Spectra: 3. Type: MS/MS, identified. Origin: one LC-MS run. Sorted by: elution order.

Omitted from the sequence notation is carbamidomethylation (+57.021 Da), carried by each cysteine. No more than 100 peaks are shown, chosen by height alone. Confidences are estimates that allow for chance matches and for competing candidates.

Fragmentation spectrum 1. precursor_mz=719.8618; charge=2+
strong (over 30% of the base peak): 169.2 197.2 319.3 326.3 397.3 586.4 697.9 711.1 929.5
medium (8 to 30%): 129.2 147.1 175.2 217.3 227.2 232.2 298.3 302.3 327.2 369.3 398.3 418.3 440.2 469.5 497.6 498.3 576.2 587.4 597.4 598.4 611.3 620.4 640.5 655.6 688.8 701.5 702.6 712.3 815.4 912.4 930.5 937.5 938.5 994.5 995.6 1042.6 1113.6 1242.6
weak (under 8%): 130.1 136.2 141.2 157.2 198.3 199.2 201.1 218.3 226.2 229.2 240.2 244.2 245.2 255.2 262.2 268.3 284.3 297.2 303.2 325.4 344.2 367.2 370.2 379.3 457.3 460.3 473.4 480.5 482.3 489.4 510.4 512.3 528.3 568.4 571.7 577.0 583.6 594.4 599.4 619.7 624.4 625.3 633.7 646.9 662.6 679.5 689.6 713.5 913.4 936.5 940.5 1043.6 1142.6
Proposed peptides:
1. (+26)-VAEAINNDPAVGDK	probable, 85%
Modifications: an acetaldehyde adduct on the N-terminus | Bonds covered: 12 of 13 | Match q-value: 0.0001 | Measured neutral mass: 1437.709 Da
Assigned peaks: y1 at 147.1, y2 at 262.2, y3 at 319.3, y4 at 418.3, y5 at 489.4, y6 at 586.4, y7 at 701.5, y8 at 815.4, y9 at 929.5, y10 at 1042.6, y11 at 1113.6, y12 at 1242.6, b2 at 197.2, b3 at 326.3, b4 at 397.3, b5 at 510.4, b6 at 624.4, y1-H2O at 129.2, y2-H2O at 244.2, y3-NH3 at 302.3, y6-H2O at 568.4, y9-NH3 at 912.4, b4-H2O at 379.3, a2 at 169.2, a3 at 298.3, a4 at 369.3, a5 at 482.3, p-H2O 2+ at 711.1, b4 13C at 398.3, y6 13C at 587.4, y9-NH3 13C at 913.4, y9 13C at 930.5, y10 13C at 1043.6

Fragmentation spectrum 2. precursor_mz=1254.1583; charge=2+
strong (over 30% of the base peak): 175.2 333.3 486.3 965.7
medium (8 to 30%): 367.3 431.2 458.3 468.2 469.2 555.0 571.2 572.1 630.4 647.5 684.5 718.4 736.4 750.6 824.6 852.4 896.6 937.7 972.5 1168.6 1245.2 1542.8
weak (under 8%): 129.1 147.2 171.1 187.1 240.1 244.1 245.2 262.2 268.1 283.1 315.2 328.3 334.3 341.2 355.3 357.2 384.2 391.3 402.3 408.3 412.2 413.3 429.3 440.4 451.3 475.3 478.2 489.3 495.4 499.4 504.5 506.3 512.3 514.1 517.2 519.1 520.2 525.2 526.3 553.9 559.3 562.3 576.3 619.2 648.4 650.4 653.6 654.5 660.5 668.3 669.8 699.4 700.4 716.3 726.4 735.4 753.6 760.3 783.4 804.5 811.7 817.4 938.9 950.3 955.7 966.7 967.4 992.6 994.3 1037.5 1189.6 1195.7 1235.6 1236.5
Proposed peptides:
1. (ac)-EGTRPAVVIPTNEELVIAQDASR	probable, 85%
Modifications: acetylation on the N-terminus | Bonds covered: 13 of 22 | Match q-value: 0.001 | Measured neutral mass: 2506.302 Da
Assigned peaks: y1 at 175.2, y2 at 262.2, y3 at 333.3, y5 at 576.3, y6 at 647.5, y7 at 760.3, y9 at 972.5, y14 at 1542.8, y22 2+ at 1168.6, b4 at 486.3, b6 at 654.5, b7 at 753.6, b8 at 852.4, b9 at 965.7, y2-NH3 at 245.2, y3-H2O at 315.2, y4-NH3 at 431.2, y5-NH3 at 559.3, y6-NH3 at 630.4, b4-H2O at 468.2, b4-NH3 at 469.2, b7-H2O at 735.4, b7-NH3 at 736.4, a4 at 458.3, a8 at 824.6, a9 at 937.7, p-H2O 2+ at 1245.2, b9 13C at 966.7

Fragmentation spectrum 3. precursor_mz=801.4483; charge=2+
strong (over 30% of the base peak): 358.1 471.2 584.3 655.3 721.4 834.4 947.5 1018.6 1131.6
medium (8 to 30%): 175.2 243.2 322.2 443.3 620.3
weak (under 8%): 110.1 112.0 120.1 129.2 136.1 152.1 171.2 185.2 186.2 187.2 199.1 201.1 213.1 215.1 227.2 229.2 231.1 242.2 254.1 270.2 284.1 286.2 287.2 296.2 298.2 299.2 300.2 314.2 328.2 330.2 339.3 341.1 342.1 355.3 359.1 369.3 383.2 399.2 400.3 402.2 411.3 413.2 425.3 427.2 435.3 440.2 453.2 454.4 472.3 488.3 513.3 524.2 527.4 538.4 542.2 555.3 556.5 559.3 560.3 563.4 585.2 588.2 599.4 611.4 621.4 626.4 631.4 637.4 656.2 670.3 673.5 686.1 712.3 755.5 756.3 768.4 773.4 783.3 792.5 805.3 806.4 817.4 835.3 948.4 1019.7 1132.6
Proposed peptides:
1. (+26)-TDDILAILTGQLFR	probable, 90%
Modifications: an acetaldehyde adduct on the N-terminus | Bonds covered: 12 of 13 | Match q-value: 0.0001 | Measured neutral mass: 1600.882 Da
Assigned peaks: y1 at 175.2, y2 at 322.2, y3 at 435.3, y4 at 563.4, y5 at 620.3, y6 at 721.4, y7 at 834.4, y8 at 947.5, y9 at 1018.6, y10 at 1131.6, b2 at 243.2, b3 at 358.1, b4 at 471.2, b5 at 584.3, b6 at 655.3, b7 at 768.4, y7-NH3 at 817.4, b4-H2O at 453.2, b6-H2O at 637.4, a2 at 215.1, a4 at 443.3, Imm-F at 120.1, b3 13C at 359.1, b4 13C at 472.3, b5 13C at 585.2, y5 13C at 621.4, b6 13C at 656.2, y7 13C at 835.3, y8 13C at 948.4, y9 13C at 1019.7, y10 13C at 1132.6

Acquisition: The sample: organism: Salmonella enterica serovar Typhimurium; material: cells; medium: M9CA medium with glucose. The peptides come from proteins digested with trypsin. The data come from Orbitrap Fusion Lumos. Fragment masses are of low resolution, good to about 0.5 m/z.